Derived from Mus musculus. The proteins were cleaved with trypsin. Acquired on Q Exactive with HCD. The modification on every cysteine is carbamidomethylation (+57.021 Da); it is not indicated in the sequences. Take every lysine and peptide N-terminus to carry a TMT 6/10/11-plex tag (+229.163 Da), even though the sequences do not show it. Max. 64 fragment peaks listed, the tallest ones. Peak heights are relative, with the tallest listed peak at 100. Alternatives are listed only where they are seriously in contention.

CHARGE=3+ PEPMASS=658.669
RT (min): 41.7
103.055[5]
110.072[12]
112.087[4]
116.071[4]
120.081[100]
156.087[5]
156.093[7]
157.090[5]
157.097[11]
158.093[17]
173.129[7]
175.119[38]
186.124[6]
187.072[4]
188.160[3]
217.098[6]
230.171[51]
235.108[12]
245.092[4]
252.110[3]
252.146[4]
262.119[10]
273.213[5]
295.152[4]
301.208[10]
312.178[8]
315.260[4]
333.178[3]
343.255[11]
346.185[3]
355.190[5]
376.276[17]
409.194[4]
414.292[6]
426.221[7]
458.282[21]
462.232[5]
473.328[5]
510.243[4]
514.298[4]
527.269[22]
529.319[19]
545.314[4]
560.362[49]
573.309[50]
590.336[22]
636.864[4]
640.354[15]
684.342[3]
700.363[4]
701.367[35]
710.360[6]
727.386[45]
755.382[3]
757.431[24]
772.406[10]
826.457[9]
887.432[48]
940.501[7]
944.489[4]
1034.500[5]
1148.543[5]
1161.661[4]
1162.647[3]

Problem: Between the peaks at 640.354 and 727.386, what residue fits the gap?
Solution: The residue mass of serine (S) is 87.032, which matches the gap of 87.032.

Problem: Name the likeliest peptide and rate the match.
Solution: LDDQAN(deam)FNVSLTNHR (confidence 0.99)

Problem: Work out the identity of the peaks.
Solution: 175.119 is y1 +R, 312.178 is y2 +H, 426.221 is y3 +N, 527.269 is y4 +T, 640.354 is y5 +L, 727.386 is y6 +S, 826.457 is y7 +V, 940.501 is y8 +N, 343.255 is b1 +L, 458.282 is b2 +D, 573.309 is b3 +D, 701.367 is b4 +Q, 772.406 is b5 +A, 887.432 is b6 +N(deam), 1034.500 is b7 +F, 1148.543 is b8 +N, 158.093 is y1-NH3, 295.152 is y2-NH3, 409.194 is y3-NH3, 510.243 is y4-NH3, 710.360 is y6-NH3, 355.190 is y6-H2O++, 684.342 is b4-NH3, 755.382 is b5-NH3, 315.260 is a1, 545.314 is a3, 187.072 is internal AN(deam), 252.110 is internal NH, 262.119 is internal FN, 110.072 is immonium H, 112.087 is immonium R-NH3, 120.081 is immonium F, 230.171 is intact tag

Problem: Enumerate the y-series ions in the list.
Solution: y1, y2, y3, y4, y5, y6, y7 and y8.

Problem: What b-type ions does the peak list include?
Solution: b1, b2, b3, b4, b5, b6, b7 and b8.

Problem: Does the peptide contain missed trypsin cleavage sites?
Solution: The peptide contains none.

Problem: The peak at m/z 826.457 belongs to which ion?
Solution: m/z 826.457 is assigned as y7, that is, the last 7 residues (VSLTNHR), charge 1+.